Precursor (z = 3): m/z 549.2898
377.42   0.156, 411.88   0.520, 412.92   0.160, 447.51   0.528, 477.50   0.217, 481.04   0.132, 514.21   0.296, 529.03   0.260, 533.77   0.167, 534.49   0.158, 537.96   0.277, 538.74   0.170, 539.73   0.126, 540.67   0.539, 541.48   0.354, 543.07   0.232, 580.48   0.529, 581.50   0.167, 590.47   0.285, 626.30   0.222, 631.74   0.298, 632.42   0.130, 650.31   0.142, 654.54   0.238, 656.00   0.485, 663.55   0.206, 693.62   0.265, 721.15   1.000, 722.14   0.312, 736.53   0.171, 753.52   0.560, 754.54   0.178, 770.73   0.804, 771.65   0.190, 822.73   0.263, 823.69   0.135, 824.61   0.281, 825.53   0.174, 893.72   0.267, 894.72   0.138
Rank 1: PANALIIEAYNNSQK, 80% / anything else, 20%
Ions assigned: y6++ (377.42) | b8++ (411.88) | b9++ (447.51) | y8++ (477.50) | b10++ (529.03) | b6+ (580.48) | b6+ M+1 (581.50) | y5+ (590.47) | b7+ (693.62) | y6-NH3+ (736.53) | y6+ (753.52) | y6+ M+1 (754.54) | b8+ (822.73) | b8+ M+1 (823.69) | y7+ (824.61) | y7+ M+1 (825.53) | b9+ (893.72) | b9+ M+1 (894.72)

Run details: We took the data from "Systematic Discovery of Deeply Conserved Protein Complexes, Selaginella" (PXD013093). Sample origin: Selaginella moellendorffii. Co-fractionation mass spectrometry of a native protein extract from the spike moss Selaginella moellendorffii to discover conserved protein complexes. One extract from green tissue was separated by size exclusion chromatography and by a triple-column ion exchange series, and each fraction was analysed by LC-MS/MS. Experimental condition: run type: fraction series; material: green tissue; extract: native protein extract, size exclusion chromatography; fraction: SEC fraction 30. Enzyme: trypsin. Spectra from Orbitrap Fusion Lumos. The fragment scans are low resolution (about ±0.5 m/z).